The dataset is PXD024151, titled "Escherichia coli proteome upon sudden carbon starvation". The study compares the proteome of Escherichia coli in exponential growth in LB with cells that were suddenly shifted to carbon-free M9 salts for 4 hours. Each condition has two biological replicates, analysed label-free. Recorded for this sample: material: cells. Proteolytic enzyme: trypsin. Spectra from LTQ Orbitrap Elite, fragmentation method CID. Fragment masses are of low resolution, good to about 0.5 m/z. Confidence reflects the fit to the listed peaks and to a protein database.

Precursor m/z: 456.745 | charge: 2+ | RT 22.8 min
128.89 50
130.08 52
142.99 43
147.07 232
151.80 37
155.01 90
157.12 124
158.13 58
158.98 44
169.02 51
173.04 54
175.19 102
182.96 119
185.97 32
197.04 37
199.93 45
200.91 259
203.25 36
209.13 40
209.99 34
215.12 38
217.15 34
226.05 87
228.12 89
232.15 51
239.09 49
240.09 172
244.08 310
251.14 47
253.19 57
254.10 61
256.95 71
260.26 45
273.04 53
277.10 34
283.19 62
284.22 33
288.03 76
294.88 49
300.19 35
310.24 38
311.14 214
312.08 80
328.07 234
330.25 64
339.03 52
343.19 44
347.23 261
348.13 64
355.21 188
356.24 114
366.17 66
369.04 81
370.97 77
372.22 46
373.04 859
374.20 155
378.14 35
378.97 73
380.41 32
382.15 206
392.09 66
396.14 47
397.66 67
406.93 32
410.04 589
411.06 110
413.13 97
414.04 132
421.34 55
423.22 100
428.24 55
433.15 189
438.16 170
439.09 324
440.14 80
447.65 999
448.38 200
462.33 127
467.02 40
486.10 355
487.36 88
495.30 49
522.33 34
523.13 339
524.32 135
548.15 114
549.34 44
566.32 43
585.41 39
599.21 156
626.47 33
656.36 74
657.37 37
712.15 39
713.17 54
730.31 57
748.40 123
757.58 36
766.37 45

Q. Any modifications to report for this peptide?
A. None.

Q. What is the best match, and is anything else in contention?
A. EALHDSLK
P(correct): 99%
Could also be: nothing close

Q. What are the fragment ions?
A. y1 147.07 | a2 173.04 | b2-18 182.96 | b2 200.91 | y2 260.26 | y3 347.23 | b4-18 433.15 | p-18(2+) 447.65 | y4 462.33 | b5-18 548.15 | b5-18 isotope 549.34 | b5 566.32 | y5 599.21 | b7-18 748.40

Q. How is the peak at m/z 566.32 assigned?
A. m/z 566.32 is labelled b5, which refers to the first 5 residues (EALHD), charge 1+.

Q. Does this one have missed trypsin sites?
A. No, none.